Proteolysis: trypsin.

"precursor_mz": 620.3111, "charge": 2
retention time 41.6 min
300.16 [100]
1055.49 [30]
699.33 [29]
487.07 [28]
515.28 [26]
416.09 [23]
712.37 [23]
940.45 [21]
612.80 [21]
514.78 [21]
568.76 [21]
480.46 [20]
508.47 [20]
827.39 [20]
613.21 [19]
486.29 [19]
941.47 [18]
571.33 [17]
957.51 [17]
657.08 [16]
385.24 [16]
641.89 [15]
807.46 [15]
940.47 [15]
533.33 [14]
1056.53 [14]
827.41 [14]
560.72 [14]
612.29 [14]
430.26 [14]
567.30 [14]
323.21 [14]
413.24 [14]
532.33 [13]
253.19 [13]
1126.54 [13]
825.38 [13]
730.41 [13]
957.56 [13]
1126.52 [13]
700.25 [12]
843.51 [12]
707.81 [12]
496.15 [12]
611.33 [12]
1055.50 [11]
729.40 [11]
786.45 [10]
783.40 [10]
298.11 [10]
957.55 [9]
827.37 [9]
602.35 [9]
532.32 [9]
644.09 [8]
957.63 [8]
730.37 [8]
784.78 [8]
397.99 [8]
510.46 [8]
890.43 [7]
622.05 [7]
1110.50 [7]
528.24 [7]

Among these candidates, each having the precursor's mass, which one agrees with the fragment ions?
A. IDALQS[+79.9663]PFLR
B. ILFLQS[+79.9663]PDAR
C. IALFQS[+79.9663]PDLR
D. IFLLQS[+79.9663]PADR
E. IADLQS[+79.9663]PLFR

E
Tally of matched b and y ions: 7 for A, 1 for B, 3 for C, 1 for D and 9 for E.

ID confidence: very strong, 99%
Fragment ions:
y4: 532.32
y5 +S[+79.9663]: 699.33
y6 +Q: 827.39
y7 +L: 940.47
y8 +D: 1055.49
y8++: 528.24
y9 +A: 1126.52
b3 +IAD: 300.16
b4 +L: 413.24
y6-H3PO4: 729.40
y8-H3PO4: 957.51
y9-H3PO4++: 514.78
parent-H3PO4++: 571.33
y9-H3PO4++ isotope: 515.28
y7 isotope: 941.47